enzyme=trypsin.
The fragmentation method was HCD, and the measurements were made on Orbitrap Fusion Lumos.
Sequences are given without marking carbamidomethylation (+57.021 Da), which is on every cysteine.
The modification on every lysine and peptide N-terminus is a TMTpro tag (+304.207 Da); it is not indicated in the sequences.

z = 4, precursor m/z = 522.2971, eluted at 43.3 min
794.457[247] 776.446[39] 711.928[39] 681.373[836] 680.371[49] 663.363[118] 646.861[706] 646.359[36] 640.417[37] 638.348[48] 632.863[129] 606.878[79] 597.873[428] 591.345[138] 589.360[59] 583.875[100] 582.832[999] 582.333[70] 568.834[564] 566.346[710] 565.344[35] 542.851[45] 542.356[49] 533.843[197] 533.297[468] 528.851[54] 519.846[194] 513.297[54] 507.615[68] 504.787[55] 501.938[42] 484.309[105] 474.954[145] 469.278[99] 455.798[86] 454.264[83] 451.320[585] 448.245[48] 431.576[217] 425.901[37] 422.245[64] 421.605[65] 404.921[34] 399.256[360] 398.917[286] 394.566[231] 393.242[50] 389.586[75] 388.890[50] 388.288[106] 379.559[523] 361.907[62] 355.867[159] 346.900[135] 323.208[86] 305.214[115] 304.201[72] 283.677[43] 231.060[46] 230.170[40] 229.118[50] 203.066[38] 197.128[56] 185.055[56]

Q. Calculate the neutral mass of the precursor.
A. Using (m/z − 1.00728) × 4, the mass is 2085.159 Da.

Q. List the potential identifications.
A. RRPT[Phospho]LGVQLDDK (confidence 0.99)

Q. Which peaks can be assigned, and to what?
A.
582.832 b7 2+
681.373 y3
566.346 y2
646.861 b8 2+
451.320 y1
533.297 b6 2+
597.873 b8-H3PO4 2+
399.256 b4-H3PO4 2+
794.457 y4
431.576 b8 3+
533.843 b7-H3PO4 2+
355.867 b6 3+
663.363 y3-H2O
305.214 cleaved tag
484.309 b6-H3PO4 2+
455.798 b5-H3PO4 2+
507.615 b10 3+
504.787 b5 2+
229.118 internal LD
388.890 b7 3+
638.348 b8-NH3 2+
448.245 b4 2+
231.060 internal DD
283.677 y2 2+
776.446 y4-H2O
711.928 b10-H3PO4 2+
203.066 internal DD-CO

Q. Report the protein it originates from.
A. THO complex subunit 5 (THOC5, Q13769), residues 325 to 336.

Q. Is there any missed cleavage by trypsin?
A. 1, namely after R1.

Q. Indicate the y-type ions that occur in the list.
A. y1, y2, y3 and y4.